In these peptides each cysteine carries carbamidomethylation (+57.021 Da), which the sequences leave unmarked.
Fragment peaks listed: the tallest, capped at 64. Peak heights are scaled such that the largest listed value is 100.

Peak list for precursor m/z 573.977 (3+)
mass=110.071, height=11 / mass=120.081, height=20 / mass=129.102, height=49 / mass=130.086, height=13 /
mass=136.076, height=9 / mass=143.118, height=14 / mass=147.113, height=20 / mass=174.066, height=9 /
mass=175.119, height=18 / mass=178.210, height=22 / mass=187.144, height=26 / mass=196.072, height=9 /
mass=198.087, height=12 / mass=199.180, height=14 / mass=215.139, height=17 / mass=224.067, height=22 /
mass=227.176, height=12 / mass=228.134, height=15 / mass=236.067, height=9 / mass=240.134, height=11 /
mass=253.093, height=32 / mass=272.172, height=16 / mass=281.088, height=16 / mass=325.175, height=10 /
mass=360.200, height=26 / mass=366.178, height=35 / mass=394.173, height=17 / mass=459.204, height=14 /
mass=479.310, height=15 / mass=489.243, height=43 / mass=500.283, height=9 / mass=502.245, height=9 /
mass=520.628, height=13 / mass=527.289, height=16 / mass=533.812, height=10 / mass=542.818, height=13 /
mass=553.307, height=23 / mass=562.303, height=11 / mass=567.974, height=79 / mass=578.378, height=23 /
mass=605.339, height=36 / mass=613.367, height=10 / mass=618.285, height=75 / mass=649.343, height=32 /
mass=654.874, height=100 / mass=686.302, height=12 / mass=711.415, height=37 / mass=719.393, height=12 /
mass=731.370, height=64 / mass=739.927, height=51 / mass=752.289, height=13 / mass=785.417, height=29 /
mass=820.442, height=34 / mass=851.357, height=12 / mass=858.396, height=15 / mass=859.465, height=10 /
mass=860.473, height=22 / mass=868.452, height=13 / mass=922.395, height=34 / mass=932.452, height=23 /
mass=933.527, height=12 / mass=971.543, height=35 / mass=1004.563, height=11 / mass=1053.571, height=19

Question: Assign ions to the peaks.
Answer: y1 +K (147.113); y8 (971.543); y9²⁺ +I (542.818); b2 +IS(+79.97) (281.088); b3 +L (394.173); b9²⁺ (553.307); y1-H2O (129.102); y1-NH3 (130.086); y9-H2O²⁺ (533.812); y11-H2O²⁺ (654.874); y12-H2O²⁺ (711.415); a2 (253.093); a3 (366.178); parent-H2O³⁺ (567.974); parent²⁺ (860.473); LN internal (228.134)

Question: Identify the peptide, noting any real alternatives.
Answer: IS(+79.97)LNKIN(+0.98)LKEELPK
Assignment confidence: fairly high, 90%